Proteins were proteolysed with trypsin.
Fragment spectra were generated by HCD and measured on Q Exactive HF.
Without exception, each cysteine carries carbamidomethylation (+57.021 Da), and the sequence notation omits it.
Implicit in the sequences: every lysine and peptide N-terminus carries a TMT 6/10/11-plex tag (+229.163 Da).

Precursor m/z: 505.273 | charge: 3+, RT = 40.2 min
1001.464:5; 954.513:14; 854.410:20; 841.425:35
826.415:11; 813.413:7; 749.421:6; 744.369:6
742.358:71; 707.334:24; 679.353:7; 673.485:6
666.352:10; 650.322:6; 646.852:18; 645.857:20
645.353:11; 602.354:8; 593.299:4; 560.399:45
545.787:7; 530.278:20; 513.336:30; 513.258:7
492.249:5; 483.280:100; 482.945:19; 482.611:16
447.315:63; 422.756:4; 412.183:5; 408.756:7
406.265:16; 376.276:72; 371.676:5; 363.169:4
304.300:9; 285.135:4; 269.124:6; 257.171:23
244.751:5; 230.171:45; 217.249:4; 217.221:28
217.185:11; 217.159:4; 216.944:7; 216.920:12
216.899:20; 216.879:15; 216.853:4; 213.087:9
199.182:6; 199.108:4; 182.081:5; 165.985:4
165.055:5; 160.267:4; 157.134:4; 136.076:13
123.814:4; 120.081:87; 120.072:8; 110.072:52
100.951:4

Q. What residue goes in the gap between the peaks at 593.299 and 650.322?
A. For a gap of 57.023, the match is glycine (G), with residue mass 57.021.

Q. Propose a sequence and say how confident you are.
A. MMTGGFFHK (confidence 0.99)

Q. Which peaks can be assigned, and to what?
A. 110.072 is immonium H, 120.081 is immonium F, 230.171 is intact tag, 257.171 is y2++, 363.169 is internal-TGGF, 376.276 is y1, 492.249 is b2, 513.336 is y2, 593.299 is b3, 650.322 is b4, 707.334 is b5, 826.415 is a6, 854.410 is b6, 1001.464 is b7
Likely interfering peptide: DQGPDVLLAK/3 at m/z 505.31, with 447.315 is y2, 530.278 is b3, 560.399 is y3, 673.485 is y4, 742.358 is b5, 841.425 is b6, 954.513 is b7